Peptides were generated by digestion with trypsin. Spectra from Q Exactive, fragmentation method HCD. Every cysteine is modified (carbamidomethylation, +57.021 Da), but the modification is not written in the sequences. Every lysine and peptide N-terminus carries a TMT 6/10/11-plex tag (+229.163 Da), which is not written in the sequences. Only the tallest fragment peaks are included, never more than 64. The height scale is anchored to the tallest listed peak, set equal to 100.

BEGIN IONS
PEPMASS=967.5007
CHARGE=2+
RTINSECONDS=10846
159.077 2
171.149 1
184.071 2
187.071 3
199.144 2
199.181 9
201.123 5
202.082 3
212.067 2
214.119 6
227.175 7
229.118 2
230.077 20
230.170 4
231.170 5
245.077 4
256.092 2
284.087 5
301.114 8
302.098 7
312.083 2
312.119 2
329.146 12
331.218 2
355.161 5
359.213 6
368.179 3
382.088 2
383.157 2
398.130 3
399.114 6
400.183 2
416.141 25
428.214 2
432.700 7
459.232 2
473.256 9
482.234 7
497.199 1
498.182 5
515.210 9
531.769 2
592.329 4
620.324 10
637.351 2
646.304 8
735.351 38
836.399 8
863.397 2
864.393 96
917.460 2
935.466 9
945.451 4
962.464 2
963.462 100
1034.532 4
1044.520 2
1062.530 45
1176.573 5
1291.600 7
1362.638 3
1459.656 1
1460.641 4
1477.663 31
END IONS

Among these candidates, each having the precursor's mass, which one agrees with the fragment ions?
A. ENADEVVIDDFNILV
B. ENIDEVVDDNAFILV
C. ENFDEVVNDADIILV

C
Ion matches (b and y): 3 for A, 3 for B and 12 for C.

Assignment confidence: high, 99%
Labelled peaks:
159.077  DA-CO internal
171.149  VV-CO internal
187.071  DA internal
199.144  VV internal
199.181  II-CO internal
201.123  EV-CO internal
202.082  ND-CO internal
214.119  VN internal
227.175  II internal
229.118  EV internal
230.077  ND internal
230.170  intact tag
231.170  y2
245.077  DE internal
301.114  NDA internal
302.098  DAD internal
329.146  VND internal
331.218  a1
359.213  b1
400.183  VNDA internal
416.141  NDAD internal
428.214  VVND internal
473.256  b2
592.329  a3
620.324  b3
735.351  b4
836.399  a5
864.393  b5
935.466  a6
945.451  b6-H2O
963.462  b6
1034.532  a7
1044.520  b7-H2O
1062.530  b7
1176.573  b8
1291.600  b9
1362.638  b10
1459.656  b11-H2O
1460.641  b11-NH3
1477.663  b11